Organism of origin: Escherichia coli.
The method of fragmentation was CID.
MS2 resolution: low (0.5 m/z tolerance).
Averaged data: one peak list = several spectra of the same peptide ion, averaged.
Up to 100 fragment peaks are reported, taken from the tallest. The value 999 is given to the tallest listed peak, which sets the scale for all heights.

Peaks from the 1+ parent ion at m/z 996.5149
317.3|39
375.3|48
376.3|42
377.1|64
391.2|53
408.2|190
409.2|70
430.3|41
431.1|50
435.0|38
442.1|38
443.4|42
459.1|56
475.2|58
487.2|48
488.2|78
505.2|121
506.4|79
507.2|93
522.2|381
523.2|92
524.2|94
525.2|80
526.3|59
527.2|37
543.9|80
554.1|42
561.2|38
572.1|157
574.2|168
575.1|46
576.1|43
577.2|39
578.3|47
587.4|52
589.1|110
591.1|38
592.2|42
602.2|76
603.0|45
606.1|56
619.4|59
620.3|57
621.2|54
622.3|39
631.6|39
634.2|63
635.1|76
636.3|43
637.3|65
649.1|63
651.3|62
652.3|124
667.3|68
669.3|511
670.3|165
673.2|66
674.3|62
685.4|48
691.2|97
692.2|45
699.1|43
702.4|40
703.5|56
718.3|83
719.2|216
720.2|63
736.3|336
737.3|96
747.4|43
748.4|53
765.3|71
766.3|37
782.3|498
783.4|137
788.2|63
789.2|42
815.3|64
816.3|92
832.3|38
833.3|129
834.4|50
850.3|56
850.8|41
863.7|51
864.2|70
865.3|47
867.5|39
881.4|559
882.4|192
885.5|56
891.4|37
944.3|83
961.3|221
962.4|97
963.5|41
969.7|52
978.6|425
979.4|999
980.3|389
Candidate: DVLFNFNK 0.99
Mods: none; Formula: C47H69N11O13; Share of listed intensity explained: 44%; Cleavages seen: 6 of 7; Protein's organism: Escherichia coli
Fragment ions: y3 408.2, y3 isotope 409.2, y4-NH3 505.2, y4 522.2, y4 isotope 523.2, b5 589.1, y5-NH3 652.3, y5 669.3, y5 isotope 670.3, b6-H2O 718.3, b6 736.3, b6 isotope 737.3, y6 782.3, y6 isotope 783.4, y7 881.4, y7 isotope 882.4, prec-NH3 979.4